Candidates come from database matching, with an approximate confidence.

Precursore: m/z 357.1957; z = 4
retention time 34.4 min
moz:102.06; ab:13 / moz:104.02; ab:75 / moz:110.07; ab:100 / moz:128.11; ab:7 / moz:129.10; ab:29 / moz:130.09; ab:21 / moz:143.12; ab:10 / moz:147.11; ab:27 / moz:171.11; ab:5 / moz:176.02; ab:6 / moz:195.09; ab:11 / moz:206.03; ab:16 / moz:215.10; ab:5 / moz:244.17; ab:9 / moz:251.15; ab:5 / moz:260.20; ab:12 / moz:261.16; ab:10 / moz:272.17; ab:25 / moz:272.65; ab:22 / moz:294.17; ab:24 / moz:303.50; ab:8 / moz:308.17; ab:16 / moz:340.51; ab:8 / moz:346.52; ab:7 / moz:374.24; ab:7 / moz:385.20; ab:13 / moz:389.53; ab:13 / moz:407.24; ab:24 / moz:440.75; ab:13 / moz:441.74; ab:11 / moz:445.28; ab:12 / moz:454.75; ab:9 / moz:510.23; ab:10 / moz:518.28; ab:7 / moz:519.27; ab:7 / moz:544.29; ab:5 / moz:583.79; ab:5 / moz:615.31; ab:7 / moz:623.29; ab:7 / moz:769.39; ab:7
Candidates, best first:
  HGLVHLGGHEELK: 99%
Formula: C63H100N20O18 | Calculated mass: 1424.7524 Da | Precursor error: +0.9 ppm | Share of listed intensity explained: 62% | Protein match: ATP-citrate synthase (WBGene00276589, A0A2A6B4Z6) | Position in protein: 69-81 | Species: Pristionchus pacificus | Observed mass: 1424.754 Da
Annotated peaks: 102.06 [imm(E)] | 110.07 [imm(H)] | 129.10 [y1-H2O] | 130.09 [y1-NH3] | 143.12 [int(GL-CO)] | 147.11 [y1] | 171.11 [int(GL)] | 195.09 [b2] | 251.15 [int(HL)] | 260.20 [y2] | 272.65 [b5++] | 303.50 [b9+++] | 308.17 [b3] | 340.51 [y9+++] | 346.52 [b10+++] | 385.20 [y7++] | 389.53 [b11+++] | 407.24 [b4] | 441.74 [y8++] | 454.75 [b9++] | 518.28 [y4] | 519.27 [b10++] | 583.79 [b11++] | 769.39 [y7]

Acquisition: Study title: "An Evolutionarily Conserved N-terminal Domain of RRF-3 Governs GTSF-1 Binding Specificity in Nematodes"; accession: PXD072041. The study's record names Caenorhabditis briggsae and Pristionchus pacificus. Sample conditions: material: whole animals (gravid adults); genotype: wild type; treatment: IgG control (rabbit IgG); time: adult; extract: immunoprecipitation. The digest was prepared with trypsin. Acquired on Q Exactive Plus with HCD.